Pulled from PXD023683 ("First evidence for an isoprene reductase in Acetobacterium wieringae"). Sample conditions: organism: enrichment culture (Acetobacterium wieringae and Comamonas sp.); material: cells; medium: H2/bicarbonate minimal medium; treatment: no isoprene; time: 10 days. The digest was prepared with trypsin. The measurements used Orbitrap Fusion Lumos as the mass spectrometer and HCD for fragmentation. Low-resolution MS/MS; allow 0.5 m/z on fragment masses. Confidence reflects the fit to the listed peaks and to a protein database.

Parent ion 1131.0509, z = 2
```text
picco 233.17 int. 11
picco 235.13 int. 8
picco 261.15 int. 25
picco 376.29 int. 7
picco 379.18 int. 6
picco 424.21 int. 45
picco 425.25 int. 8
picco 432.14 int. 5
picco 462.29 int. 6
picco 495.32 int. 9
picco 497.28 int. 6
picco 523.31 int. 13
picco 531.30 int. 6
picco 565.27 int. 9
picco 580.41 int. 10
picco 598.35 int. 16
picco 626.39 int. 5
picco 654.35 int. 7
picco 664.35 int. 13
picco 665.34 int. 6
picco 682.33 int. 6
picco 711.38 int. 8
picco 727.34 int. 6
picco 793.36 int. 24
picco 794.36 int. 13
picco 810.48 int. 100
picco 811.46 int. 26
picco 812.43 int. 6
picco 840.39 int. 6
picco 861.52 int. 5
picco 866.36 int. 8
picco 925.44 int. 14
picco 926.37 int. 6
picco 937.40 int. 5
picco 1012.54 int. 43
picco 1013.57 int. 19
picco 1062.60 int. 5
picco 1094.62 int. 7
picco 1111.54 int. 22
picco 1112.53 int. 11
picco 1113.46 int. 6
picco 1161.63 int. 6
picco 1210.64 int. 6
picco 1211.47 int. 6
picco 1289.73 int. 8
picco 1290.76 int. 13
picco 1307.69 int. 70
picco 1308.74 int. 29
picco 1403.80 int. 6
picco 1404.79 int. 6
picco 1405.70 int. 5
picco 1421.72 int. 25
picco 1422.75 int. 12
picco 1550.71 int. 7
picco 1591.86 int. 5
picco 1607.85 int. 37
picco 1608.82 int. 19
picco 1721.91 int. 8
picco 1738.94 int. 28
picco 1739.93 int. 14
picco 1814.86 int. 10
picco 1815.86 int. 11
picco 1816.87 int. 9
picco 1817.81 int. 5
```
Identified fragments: 233.17 a2+, 261.15 b2+, 424.21 b3+, 425.25 b3+ isotope, 495.32 a4+, 497.28 y4+, 523.31 b4+, 580.41 y5-H2O+, 598.35 y5+, 626.39 a5+, 654.35 b5+, 711.38 b6+, 793.36 y7-NH3+, 794.36 y7-NH3+ isotope, 810.48 y7+, 811.46 y7+ isotope, 840.39 b7+, 925.44 y8+, 937.40 b8-NH3+, 1012.54 y9+, 1013.57 y9+ isotope, 1094.62 y10-NH3+, 1111.54 y10+, 1112.53 y10+ isotope, 1210.64 y11+, 1211.47 y11+ isotope, 1289.73 y12-H2O+, 1307.69 y12+, 1308.74 y12+ isotope, 1403.80 y13-H2O+, 1404.79 y13-NH3+, 1405.70 y13-NH3+ isotope, 1421.72 y13+, 1422.75 y13+ isotope, 1550.71 y14+, 1607.85 y15+, 1608.82 y15+ isotope, 1738.94 y16+, 1739.93 y16+ isotope
Best hit: FLYVMGENPVVSDPDTNHVK - very high, 99%
Elemental formula: C101H153N25O32S; Intensity explained: 80%; Cleavages seen: 14 of 19; Neutral mass: 2260.087 Da; Order not fixed by the main ion series: F1-L2, P14-D15, N17-K20